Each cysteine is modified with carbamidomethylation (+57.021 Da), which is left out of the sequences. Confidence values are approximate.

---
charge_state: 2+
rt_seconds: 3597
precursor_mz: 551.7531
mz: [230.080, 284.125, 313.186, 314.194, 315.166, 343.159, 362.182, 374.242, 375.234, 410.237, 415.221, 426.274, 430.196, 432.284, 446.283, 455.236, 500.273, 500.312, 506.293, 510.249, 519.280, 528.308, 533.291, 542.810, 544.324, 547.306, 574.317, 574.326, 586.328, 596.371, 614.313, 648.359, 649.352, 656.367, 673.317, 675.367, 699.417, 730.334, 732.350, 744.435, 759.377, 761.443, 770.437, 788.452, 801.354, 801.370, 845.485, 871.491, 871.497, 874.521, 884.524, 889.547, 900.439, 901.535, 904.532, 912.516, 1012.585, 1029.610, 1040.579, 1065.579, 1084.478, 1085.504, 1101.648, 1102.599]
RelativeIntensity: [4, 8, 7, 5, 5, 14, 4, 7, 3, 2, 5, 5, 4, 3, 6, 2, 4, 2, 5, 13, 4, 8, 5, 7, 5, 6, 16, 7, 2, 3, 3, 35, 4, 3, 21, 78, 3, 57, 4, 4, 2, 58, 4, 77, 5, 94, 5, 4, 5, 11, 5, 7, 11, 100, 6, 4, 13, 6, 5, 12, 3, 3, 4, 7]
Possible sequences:
1. DSVAGYMFGR (confidence 0.99)
Modifications: none
Chemical formula: C48H71N13O15S
Bond coverage: 5 of 9
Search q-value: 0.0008
Protein: Uncharacterized protein (A0A6M4B781)
Residues the ladder does not order: D1-S2, M7-R10
Explained peaks:
b3-H2O 284.125
int. SVAG 315.166
y3-NH3 362.182
b5 430.196
y4 510.249
y5 673.317
y6 730.334
y7 801.370
y8 900.439
Probably mixed in: AQLLTEALGGK [z=2] - b3 313.186, y4 374.242, b4 426.274, y6 574.317, y7 675.367, y8 788.452, y9 901.535

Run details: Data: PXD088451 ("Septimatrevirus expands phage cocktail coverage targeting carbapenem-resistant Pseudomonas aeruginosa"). Cleaved with trypsin. Data were collected on timsTOF HT.